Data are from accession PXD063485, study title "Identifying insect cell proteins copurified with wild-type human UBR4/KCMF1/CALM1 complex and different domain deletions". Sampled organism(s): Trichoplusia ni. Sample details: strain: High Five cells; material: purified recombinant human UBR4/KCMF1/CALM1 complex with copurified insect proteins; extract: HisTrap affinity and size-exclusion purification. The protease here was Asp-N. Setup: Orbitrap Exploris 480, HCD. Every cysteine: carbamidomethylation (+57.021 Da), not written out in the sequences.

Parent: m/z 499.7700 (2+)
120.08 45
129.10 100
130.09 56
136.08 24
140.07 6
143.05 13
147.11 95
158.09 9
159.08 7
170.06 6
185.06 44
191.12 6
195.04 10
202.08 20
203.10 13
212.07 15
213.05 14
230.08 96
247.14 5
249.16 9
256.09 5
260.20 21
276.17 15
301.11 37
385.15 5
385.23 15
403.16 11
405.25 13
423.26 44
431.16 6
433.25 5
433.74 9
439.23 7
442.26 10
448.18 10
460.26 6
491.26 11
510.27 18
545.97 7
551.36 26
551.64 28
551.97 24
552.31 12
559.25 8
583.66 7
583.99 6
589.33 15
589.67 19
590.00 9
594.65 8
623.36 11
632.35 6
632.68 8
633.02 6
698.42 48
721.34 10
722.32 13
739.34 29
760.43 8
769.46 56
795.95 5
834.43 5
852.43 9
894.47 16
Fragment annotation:
147.11: y1
260.20: y2
423.26: y3
551.36: y4
698.42: y5
769.46: y6
385.23: y6^2
442.26: y7^2
230.08: b2
301.11: b3
448.18: b4
739.34: b6
852.43: b7
129.10: y1-H2O
130.09: y1-NH3
405.25: y3-H2O
433.74: y7-NH3^2
212.07: b2-H2O
213.05: b2-NH3
431.16: b4-NH3
559.25: b5-NH3
721.34: b6-H2O
722.32: b6-NH3
202.08: a2
491.26: precursor-NH3^2
276.17: FK internal
439.23: FKY internal
510.27: AFKY internal
120.08: imm F
136.08: imm Y
Likeliest peptide: DNAFKYIK (0.99)
PTMs: none
Calculated monoisotopic mass: 997.5233 Da
Error: +2.2 ppm
Matched intensity: 71%
Bond coverage: 7 of 7
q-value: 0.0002
Protein match: Cathepsin L-like (LOC113506377, A0A7E5WWZ6)
Position in protein: 194-201
Protein's organism: Trichoplusia ni
Precursor neutral mass: 997.525 Da
Residues the ladder does not order: none